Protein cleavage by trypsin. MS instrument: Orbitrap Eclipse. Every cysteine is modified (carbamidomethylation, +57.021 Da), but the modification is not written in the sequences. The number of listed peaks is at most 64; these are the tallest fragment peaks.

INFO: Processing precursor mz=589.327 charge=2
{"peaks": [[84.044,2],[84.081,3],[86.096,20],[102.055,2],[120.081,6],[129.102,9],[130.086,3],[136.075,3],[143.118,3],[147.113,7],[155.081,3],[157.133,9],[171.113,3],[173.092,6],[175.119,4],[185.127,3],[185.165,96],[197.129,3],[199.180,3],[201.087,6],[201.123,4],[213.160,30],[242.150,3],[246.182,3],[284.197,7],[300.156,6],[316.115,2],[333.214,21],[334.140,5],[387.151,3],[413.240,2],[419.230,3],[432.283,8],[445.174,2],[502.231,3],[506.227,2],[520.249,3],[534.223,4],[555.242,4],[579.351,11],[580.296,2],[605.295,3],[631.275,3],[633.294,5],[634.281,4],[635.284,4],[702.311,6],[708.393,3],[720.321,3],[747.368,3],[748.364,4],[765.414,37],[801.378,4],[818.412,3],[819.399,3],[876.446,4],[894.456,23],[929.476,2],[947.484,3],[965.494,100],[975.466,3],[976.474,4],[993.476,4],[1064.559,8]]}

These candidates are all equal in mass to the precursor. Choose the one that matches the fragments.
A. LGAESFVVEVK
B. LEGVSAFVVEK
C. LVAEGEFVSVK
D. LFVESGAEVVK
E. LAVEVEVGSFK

Choice C, LVAEGEFVSVK. Looking at matched b and y ions, we get 6 for A, 3 for B, 13 for C, 4 for D and 7 for E.

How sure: very strong
Fragment assignments: imm E-H2O 84.04; imm K-NH3 84.08; imm L/I 86.10; imm E 102.06; imm F 120.08; y1-H2O 129.10; y1-NH3 130.09; internal VA-CO 143.12; y1 147.11; internal VA 171.11; internal AE-CO 173.09; a2 185.17; internal AE 201.09; b2 213.16; y2 246.18; b3 284.20; internal VAE 300.16; internal EGE 316.12; y3 333.21; internal GEF 334.14; internal AEGE 387.15; b4 413.24; y4 432.28; y5 579.35; y6 708.39; y7 765.41; y8-H2O 876.45; y8 894.46; y9-H2O 947.48; y9 965.49; y10 1064.56